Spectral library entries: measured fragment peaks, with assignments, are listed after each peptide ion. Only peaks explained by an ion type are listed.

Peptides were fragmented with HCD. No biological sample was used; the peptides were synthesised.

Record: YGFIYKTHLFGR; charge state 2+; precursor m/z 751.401
120.081 = 207 "F immonium", 175.119 = 85 "y1", 221.092 = 132 "b2", 232.140 = 130 "y2", 292.165 = 125 "internal YK",
318.181 = 69 "internal GFI", 368.160 = 716 "b3", 379.209 = 208 "y3", 453.249 = 297 "a4", 481.244 = 299 "b4",
492.293 = 172 "y4", 511.283 = 269 "y8^2", 567.824 = 400 "y9^2", 616.311 = 129 "a5", 629.352 = 396 "y5",
641.358 = 397 "y10^2", 644.307 = 167 "b5", 669.870 = 318 "y11^2", 730.399 = 928 "y6", 742.399 = 450 "parent-18^2",
742.896 = 635 "parent-18^2+i", 858.493 = 620 "y7", 873.450 = 147 "b7", 1010.509 = 50 "b8", 1021.557 = 1000 "y8",
1123.591 = 90 "b9", 1134.640 = 158 "y9", 1270.660 = 73 "b10"
Est. probability: 99%

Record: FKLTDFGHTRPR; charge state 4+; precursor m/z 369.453
120.081 = 697 "F immonium", 187.144 = 50 "internal LT-28", 215.139 = 33 "internal LT", 222.798 = 52 "y5^3", 241.805 = 36 "y6^3",
265.164 = 51 "y4^2", 272.172 = 57 "y2", 276.171 = 79 "b2", 290.828 = 265 "y7^3", 303.168 = 51 "b5^2",
333.693 = 151 "y5^2", 353.691 = 49 "y6-17^2", 362.204 = 1000 "y6^2", 364.951 = 94 "parent-18^4", 365.201 = 80 "parent-17^4",
389.255 = 45 "b3", 400.548 = 35 "y10^3", 427.225 = 39 "y7-17^2", 435.738 = 853 "y7^2", 443.246 = 238 "y11^3",
458.261 = 39 "internal KLTD", 484.247 = 41 "y8-18^2", 484.743 = 42 "y8-17^2", 493.252 = 578 "y8^2", 534.770 = 99 "y9-18^2",
543.776 = 572 "y9^2", 591.316 = 32 "y10-18^2", 600.318 = 148 "y10^2", 605.330 = 148 "b5"
Est. probability: 99%

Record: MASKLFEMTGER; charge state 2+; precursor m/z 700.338
198.124 = 57 "internal SK-18", 203.084 = 104 "b2", 216.134 = 305 "internal SK", 287.171 = 37 "internal ASK", 290.117 = 76 "b3",
361.182 = 64 "y3", 400.201 = 46 "b4-18", 418.212 = 204 "b4", 462.232 = 72 "y4", 513.285 = 142 "b5-18",
531.295 = 375 "b5", 555.784 = 227 "y9^2", 590.295 = 35 "y10-18^2", 593.271 = 196 "y5", 599.300 = 572 "y10^2",
634.818 = 160 "y11^2", 660.347 = 29 "b6-18", 678.365 = 169 "b6", 691.331 = 384 "parent-18^2", 722.313 = 302 "y6",
807.406 = 83 "b7", 869.381 = 1000 "y7", 938.445 = 36 "b8", 982.465 = 755 "y8", 1110.558 = 67 "y9",
1197.594 = 126 "y10", 1225.558 = 50 "b11", 1268.625 = 36 "y11"
Est. probability: 99%